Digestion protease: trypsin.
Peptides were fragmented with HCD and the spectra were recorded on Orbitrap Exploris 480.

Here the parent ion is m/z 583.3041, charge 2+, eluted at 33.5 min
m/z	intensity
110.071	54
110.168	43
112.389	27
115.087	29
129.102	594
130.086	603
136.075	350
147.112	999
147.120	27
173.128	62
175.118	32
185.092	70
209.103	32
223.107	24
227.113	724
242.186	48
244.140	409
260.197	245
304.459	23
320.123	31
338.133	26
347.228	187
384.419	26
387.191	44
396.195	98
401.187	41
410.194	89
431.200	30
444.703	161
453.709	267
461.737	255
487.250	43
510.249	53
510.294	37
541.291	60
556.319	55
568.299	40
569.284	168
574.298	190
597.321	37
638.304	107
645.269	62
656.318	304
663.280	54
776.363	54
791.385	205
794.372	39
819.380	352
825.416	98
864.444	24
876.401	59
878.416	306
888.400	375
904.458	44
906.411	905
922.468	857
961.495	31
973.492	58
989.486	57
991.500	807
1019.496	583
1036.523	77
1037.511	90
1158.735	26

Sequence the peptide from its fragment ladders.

Taking the precursor at m/z 583.3041 with its charge of 2+, we get a neutral mass of 1164.594 Da.

y ions in order from the C-terminus, measured from water plus a proton (19.018):
y1 147.112: +128.094 = K
y2 260.197: +113.085 = L/I
y3 347.228: +87.031 = S
y4 510.294: +163.066 = Y
y5 597.321: +87.027 = S
y7 825.416: +228.095 = a mass that would fit D + L/I, or E + V, or M + P, or N + N
y8 922.468: +97.052 = P
From the last y ion to the intact peptide (MH+): 243.13 = a mass that would fit D + K, or R + S

The b ladder begins at 1.007 (a proton) and is read from the N-terminus:
b2 244.140: +243.133 = a mass that would fit D + K, or R + S
b 569.284: +325.144 = residues left unassigned
b 656.318: +87.034 = S
b 819.380: +163.062 = Y
b 906.411: +87.031 = S
b 1019.496: +113.085 = L/I
Going from the last b ion to the whole peptide (MH+ minus water): 128.09 = K

What the steps support is (243.133 Da)P(228.095 Da)SYSLK; they leave the rest open. L is written for L/I.

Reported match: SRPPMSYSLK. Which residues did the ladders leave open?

- SR: calculated 243.133, observed 243.133
- PM: calculated 228.093, observed 228.095
The peptide's calculated mass is 1164.596 Da.

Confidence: 0.99
Peaks accounted for: 129.102 y1-H2O | 130.086 y1-NH3 | 136.075 immonium Y | 147.112 y1 | 227.113 b2-NH3 | 242.186 y2-H2O | 244.140 b2 | 260.197 y2 | 320.123 internal SYS-H2O | 338.133 internal SYS | 347.228 y3 | 401.187 b7-H2O(2+) | 410.194 b7(2+) | 444.703 b8-H2O(2+) | 453.709 b8(2+) | 461.737 y8(2+) | 510.249 b9(2+) | 510.294 y4 | 541.291 a5 | 569.284 b5 | 574.298 precursor-H2O(2+) | 597.321 y5 | 638.304 b6-H2O | 656.318 b6 | 663.280 internal PPMSYS | 791.385 a7 | 819.380 b7 | 825.416 y7 | 878.416 a8 | 888.400 b8-H2O | 904.458 y8-H2O | 906.411 b8 | 922.468 y8 | 991.500 a9 | 1019.496 b9